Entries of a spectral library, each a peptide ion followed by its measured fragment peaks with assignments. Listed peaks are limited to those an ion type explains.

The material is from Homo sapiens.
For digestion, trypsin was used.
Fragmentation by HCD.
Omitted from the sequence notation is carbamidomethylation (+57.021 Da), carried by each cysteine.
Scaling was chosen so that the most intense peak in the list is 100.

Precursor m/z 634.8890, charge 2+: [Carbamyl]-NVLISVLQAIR
101.071 <7> <Imm-Q>
158.056 <63> <b1>
175.120 <30> <y1>
199.181 <11> <int(LI-CO)>
201.124 <7> <int(IS)>
227.175 <10> <int(LI)>
229.130 <21> <a2>
242.151 <6> <int(LQ)>
257.125 <100> <b2>
288.200 <5> <y2>
359.240 <5> <y3>
370.209 <26> <b3>
487.301 <15> <y4>
600.383 <18> <y5>
651.386 <6> <b6-H2O>
699.452 <20> <y6>
786.485 <87> <y7>
899.570 <62> <y8>
981.577 <6> <b9>
1012.650 <25> <y9>
Posterior probability: 0.99

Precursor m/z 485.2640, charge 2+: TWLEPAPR
102.056 <1> <Imm-E>
159.092 <7> <Imm-W>
169.097 <1> <int(PA)>
175.119 <6> <y1>
215.139 <3> <int(LE-CO)>
220.635 <2> <y4²⁺>
243.134 <3> <int(LE)>
255.145 <14> <y2-NH3>
260.140 <60> <a2>
270.124 <2> <b2-H2O>
272.172 <5> <y2>
288.135 <57> <b2>
300.171 <2> <int(WL)>
343.209 <2> <y3>
401.219 <4> <b3>
423.235 <5> <y4-NH3>
440.262 <100> <y4>
551.295 <8> <y5-H2O>
569.305 <27> <y5>
664.379 <1> <y6-H2O>
682.389 <88> <y6>
868.471 <2> <y7>
Posterior probability: 0.99

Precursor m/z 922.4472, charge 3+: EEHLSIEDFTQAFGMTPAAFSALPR
200.103 <2> <int(QA)>
201.124 <4> <int(LS)>
207.113 <3> <int(FS-CO)>
211.146 <4> <int(LP)>
212.104 <2> <int(TQ-H2O)>
230.115 <4> <int(TQ)>
235.108 <3> <int(FS)>
240.135 <5> <int(PAA)>
245.077 <4> <int(ED)>
251.151 <3> <int(HL)>
272.172 <10> <y2>
385.257 <5> <y3>
396.152 <12> <b3>
456.293 <3> <y4>
465.265 <13> <y9²⁺>
509.237 <6> <b4>
543.328 <11> <y5>
592.271 <11> <b10-H2O²⁺>
596.271 <4> <b5>
690.396 <13> <y6>
700.814 <4> <b12²⁺>
761.429 <11> <y7>
832.479 <5> <y8>
838.404 <6> <b7>
929.524 <100> <y9>
935.414 <4> <b8-H2O>
953.428 <14> <b8>
1030.570 <27> <y10>
1100.505 <5> <b9>
1101.502 <5> <b9 isotope>
1161.612 <5> <y11>
1176.596 <5> <y22-H2O²⁺>
1183.550 <4> <b10-H2O>
1200.623 <5> <y12-H2O>
1201.557 <10> <b10>
1218.635 <46> <y12>
1365.694 <18> <y13>
1400.648 <5> <b12>
1436.719 <6> <y14>
Posterior probability: 0.99

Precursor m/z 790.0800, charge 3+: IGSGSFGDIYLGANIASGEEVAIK
129.067 <6> <int(GA)>
129.103 <3> <y1-H2O>
130.087 <3> <y1-NH3>
136.077 <18> <Imm-Y>
147.114 <8> <y1>
171.114 <6> <b2>
186.089 <3> <int(AN)>
200.141 <10> <int(NI-CO)>
228.136 <6> <int(NI)>
243.111 <12> <int(GAN)>
249.163 <2> <int(IY-CO)>
260.199 <7> <y2>
274.106 <2> <int(SGE)>
277.158 <3> <int(IY)>
331.237 <12> <y3>
334.178 <2> <int(YLG)>
356.198 <10> <int(LGAN)>
403.149 <3> <int(SGEE)>
430.305 <6> <y4>
559.349 <7> <y5>
688.393 <7> <y6>
703.312 <6> <b8-H2O>
721.323 <10> <b8>
733.377 <11> <y22³⁺>
745.417 <31> <y7>
816.396 <10> <b9-H2O>
832.449 <63> <y8>
834.409 <16> <b9>
885.474 <7> <y9-H2O>
903.486 <100> <y9>
979.451 <12> <b10-H2O>
997.469 <22> <b10>
1016.575 <10> <y10>
1092.550 <3> <b11-H2O>
1110.559 <11> <b11>
1130.614 <8> <y11>
1167.581 <12> <b12>
1238.615 <9> <b13>
1241.639 <2> <y13-NH3>
1258.677 <7> <y13>
1335.643 <3> <b14-NH3>
1352.663 <18> <b14>
Posterior probability: 0.99

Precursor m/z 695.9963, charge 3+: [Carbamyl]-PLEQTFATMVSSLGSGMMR
120.081 <8> <Imm-F>
141.065 <50> <b1>
158.092 <2> <y1-NH3>
173.128 <3> <int(SL-CO)>
175.118 <12> <y1>
187.108 <2> <int(VS)>
201.124 <2> <int(SL)>
212.103 <6> <int(QT-H2O)>
226.154 <19> <a2>
230.113 <7> <int(QT)>
233.094 <2> <int(TM)>
240.097 <2> <int(EQ-H2O)>
243.134 <6> <int(LE)>
254.149 <39> <b2>
258.108 <2> <int(EQ)>
289.132 <5> <y2-NH3>
306.160 <5> <y2>
320.161 <4> <int(TFA)>
355.198 <2> <a3>
383.190 <18> <b3>
403.199 <5> <int(ATMV)>
437.198 <2> <y3>
494.220 <14> <y4>
511.248 <3> <b4>
581.250 <20> <y5>
594.285 <18> <b5-H2O>
612.294 <18> <b5>
620.263 <4> <y6-H2O>
621.253 <5> <y6-NH3>
638.271 <100> <y6>
741.353 <18> <b6-H2O>
751.353 <23> <y7>
759.370 <5> <b6>
812.390 <2> <b7-H2O>
820.383 <2> <y8-H2O>
830.396 <7> <b7>
838.389 <25> <y8>
907.419 <4> <y9-H2O>
913.438 <10> <b8-H2O>
925.419 <61> <y9>
931.460 <4> <b8>
1024.488 <20> <y10>
1044.485 <5> <b9-H2O>
1155.526 <8> <y11>
1474.680 <2> <y14>
Posterior probability: 0.99